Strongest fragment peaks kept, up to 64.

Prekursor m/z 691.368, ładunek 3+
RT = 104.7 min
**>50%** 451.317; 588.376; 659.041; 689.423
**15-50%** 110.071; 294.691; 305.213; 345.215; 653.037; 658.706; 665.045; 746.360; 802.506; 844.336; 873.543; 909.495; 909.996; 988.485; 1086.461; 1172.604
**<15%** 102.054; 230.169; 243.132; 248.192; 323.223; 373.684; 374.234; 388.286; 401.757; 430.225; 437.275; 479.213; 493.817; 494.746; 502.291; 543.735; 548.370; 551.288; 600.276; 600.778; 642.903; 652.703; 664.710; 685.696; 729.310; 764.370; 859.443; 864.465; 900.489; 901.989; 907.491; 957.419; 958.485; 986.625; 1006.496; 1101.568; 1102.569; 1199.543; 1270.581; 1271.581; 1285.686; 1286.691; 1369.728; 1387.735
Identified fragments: 451.317: y(1) | 588.376: y(2) | 294.691: y(2)++ | 689.423: y(3) | 345.215: y(3)++ | 802.506: y(4) | 401.757: y(4)++ | 873.543: y(5) | 437.275: y(5)++ | 986.625: y(6) | 493.817: y(6)++ | 729.310: b(3) | 844.336: b(4) | 957.419: b(5) | 1086.461: b(6) | 1199.543: b(7) | 1270.581: b(8) | 502.291: b(2)-H3PO4 | 746.360: b(4)-H3PO4 | 859.443: b(5)-H3PO4 | 988.485: b(6)-H3PO4 | 1101.568: b(7)-H3PO4 | 1172.604: b(8)-H3PO4 | 1285.686: b(9)-H3PO4 | 658.706: precursor-H3PO4+++ | 685.696: precursor-NH3+++ | 243.132: internal LE | 102.054: E immonium | 110.071: H immonium | 305.213: cleaved tag | 1102.569: b(7)-H3PO4 iso1 | 1271.581: b(8) iso1 | 1286.691: b(9)-H3PO4 iso1
Proposed sequence: (tmtpro)-S(ph)QEDLEIALTHK(tmtpro) (99%)
Calculated mass: 2071.0848 Da | Matched intensity: 66% | Bonds covered: 9 of 11 | Stretches of unproven order: S1-E3

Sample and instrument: Conditions of this sample: fraction: 6. Protease used: trypsin. Precursors were fragmented using HCD.